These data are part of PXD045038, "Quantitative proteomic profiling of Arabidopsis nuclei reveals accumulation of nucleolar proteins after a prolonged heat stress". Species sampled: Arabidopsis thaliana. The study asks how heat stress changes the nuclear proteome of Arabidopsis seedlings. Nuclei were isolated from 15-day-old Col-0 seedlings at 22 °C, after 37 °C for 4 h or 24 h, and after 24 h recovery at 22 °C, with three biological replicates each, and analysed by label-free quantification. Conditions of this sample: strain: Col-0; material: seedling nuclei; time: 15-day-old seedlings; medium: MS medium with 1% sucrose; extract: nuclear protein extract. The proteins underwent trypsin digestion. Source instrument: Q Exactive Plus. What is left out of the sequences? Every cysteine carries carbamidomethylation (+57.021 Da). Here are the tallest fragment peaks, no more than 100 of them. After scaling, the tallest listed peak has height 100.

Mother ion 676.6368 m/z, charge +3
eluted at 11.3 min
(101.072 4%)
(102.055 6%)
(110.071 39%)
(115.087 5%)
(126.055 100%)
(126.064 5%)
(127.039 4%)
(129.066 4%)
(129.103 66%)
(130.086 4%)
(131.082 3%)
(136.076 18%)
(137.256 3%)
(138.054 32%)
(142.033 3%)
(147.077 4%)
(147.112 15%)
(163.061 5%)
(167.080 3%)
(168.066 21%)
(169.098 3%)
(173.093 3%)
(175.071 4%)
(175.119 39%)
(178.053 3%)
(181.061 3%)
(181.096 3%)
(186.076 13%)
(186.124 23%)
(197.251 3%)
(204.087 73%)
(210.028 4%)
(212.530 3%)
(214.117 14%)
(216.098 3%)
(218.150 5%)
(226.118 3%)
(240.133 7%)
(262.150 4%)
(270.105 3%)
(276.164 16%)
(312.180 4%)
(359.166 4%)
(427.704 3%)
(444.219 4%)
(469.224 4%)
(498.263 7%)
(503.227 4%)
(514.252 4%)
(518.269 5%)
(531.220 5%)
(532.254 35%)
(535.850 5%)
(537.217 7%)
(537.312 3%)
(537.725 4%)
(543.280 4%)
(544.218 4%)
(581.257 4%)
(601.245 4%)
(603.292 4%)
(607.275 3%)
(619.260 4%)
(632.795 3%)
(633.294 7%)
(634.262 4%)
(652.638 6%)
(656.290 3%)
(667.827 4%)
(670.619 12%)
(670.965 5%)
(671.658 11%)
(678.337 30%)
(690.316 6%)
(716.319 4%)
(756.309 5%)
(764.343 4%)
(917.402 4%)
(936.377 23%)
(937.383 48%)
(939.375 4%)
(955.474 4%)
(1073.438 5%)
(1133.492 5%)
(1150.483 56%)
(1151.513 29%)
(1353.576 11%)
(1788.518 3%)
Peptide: SRDHTVSATHGDMDQNTR (near certain, 99%)
Elemental formula: C78H126N30O32S
Precursor mass error: +0.5 ppm
Bond coverage: 10 of 17
Annotation:
ion	m/z
imm(Q)	101.072
imm(H)	110.071
y1	175.119
y2	276.164
b3	359.166
b8 2+	427.704
b9-H2O 2+	469.224
y4	518.269
y9 2+	537.217
b12 2+	632.795
y5	633.294
parent-NH3 3+	670.965
b6-H2O	678.337
y13 2+	716.319
y6	764.343
y8	936.377
b9	955.474
y9	1073.438